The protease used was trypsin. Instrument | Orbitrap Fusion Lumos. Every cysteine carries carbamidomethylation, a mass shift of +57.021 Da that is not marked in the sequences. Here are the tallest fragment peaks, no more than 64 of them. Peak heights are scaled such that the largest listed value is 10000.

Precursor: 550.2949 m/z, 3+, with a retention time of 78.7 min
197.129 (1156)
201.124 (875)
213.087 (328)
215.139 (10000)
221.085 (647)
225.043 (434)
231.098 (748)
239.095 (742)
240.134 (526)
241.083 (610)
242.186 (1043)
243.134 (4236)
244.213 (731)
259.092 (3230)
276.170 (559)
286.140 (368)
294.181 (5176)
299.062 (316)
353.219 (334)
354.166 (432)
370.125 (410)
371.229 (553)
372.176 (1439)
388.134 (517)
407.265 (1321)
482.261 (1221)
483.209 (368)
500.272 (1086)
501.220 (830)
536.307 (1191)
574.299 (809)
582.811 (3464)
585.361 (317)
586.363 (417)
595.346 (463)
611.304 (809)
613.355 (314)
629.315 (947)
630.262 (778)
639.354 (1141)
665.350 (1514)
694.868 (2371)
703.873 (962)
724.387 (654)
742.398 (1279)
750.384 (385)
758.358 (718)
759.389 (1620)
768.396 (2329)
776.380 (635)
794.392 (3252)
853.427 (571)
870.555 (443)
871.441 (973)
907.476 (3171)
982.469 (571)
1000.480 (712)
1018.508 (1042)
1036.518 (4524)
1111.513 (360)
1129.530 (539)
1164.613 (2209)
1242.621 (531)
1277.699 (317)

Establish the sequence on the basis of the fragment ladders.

The precursor ion (m/z 550.2949, charge 3+) has a neutral mass of 1647.863 Da.

In the y series, reading runs from the C-terminus and begins at water plus a proton (19.018):
y2 294.181: +275.163 = a gap that fits F + K (order open)
y3 407.265: +113.084 = L/I
y4 536.307: +129.042 = E
y5 665.350: +129.043 = E
y6 794.392: +129.042 = E
y7 907.476: +113.084 = L/I
y8 1036.518: +129.042 = E
y9 1164.613: +128.095 = K
y10 1277.699: +113.086 = L/I
Interval from the last y ion to the full peptide (MH+): 371.17 = a stretch of undetermined residues

b ladder from the N-terminus, baseline proton = 1.007:
b2 243.134: +242.127 = a gap that fits E + L/I, or K + N (order open)
b3 372.176: +129.042 = E
b5 613.355: +241.179 = a gap that fits K + L/I (order open)
b6 742.398: +129.043 = E

These singly charged ions give only part of the sequence: <gap 242.127>ELKELEEEL<gap 275.163>. Leu and Ile weigh the same, so both are written L.

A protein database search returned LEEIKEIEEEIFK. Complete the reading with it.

Gap 242.127 -> LE (242.127)
Gap 275.163 -> FK (275.163)
The peptide's calculated mass is 1647.861 Da.

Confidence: very strong
Fragment assignments: a_2+ 215.14 | internal EE-CO 231.10 | internal EE-H2O 241.08 | internal IK 242.19 | b_2+ 243.13 | internal EE 259.09 | y_2-H2O+ 276.17 | y_2+ 294.18 | internal EIK-H2O 353.22 | b_3-H2O+ 354.17 | internal EEE-H2O 370.13 | internal EIK 371.23 | b_3+ 372.18 | internal EEE 388.13 | y_3+ 407.27 | internal EEIK 500.27 | internal EIEE 501.22 | y_4+ 536.31 | y_9-NH3++ 574.30 | y_9++ 582.81 | a_5+ 585.36 | b_5-H2O+ 595.35 | b_5+ 613.36 | y_10++ 639.35 | y_5+ 665.35 | y_11-H2O++ 694.87 | y_11++ 703.87 | b_6-H2O+ 724.39 | b_6+ 742.40 | y_12-H2O++ 759.39 | y_12++ 768.40 | y_6-H2O+ 776.38 | y_6+ 794.39 | y_7+ 907.48 | y_8-H2O+ 1018.51 | y_8+ 1036.52 | y_9+ 1164.61 | y_10+ 1277.70